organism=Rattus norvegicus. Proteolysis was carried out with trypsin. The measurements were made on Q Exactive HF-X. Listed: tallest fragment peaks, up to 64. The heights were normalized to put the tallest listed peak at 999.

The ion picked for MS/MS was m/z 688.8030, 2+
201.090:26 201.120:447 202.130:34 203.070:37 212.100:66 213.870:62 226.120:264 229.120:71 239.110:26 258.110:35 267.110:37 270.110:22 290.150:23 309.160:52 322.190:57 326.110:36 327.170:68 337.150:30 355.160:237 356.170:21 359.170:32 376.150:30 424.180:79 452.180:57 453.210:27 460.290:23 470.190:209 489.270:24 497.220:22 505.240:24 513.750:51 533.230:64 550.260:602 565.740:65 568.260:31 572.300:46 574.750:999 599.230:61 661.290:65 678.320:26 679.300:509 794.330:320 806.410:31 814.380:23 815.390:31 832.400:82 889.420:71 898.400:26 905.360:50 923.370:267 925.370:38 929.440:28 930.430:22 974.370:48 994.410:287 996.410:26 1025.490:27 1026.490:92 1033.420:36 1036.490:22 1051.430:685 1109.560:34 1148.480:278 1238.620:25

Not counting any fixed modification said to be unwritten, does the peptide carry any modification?
No modifications to list.

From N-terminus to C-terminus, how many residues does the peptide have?
12 amino acid residues.

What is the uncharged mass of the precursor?
The m/z less the proton mass (1.00728), all multiplied by 2, is 1375.591 Da.

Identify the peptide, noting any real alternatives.
DLPGAEDEPYDR, 0.99

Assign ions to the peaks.
290.150 is y2, 453.210 is y3, 550.260 is y4, 679.300 is y5, 794.330 is y6, 923.370 is y7, 994.410 is y8, 1051.430 is y9, 1148.480 is y10, 574.750 is y10++, 229.120 is b2, 533.230 is y4-NH3, 661.290 is y5-H2O, 905.360 is y7-H2O, 1033.420 is y9-H2O, 565.740 is y10-H2O++, 201.120 is a2, 226.120 is PGA internal, 258.110 is GAE internal, 355.160 is PGAE internal, 376.150 is PYD internal, 470.190 is PGAED internal, 599.230 is PGAEDE internal

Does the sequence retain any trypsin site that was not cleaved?
Missed cleavages: none.

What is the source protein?
Kynurenine--oxoglutarate transaminase 1 (Kyat1, Q08415), residues 353 to 364.

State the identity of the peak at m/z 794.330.
The peak at m/z 794.330 comes from y6, that is, the last 6 residues (DEPYDR), charge 1+.

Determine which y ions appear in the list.
y2, y3, y4, y5, y6, y7, y8, y9 and y10.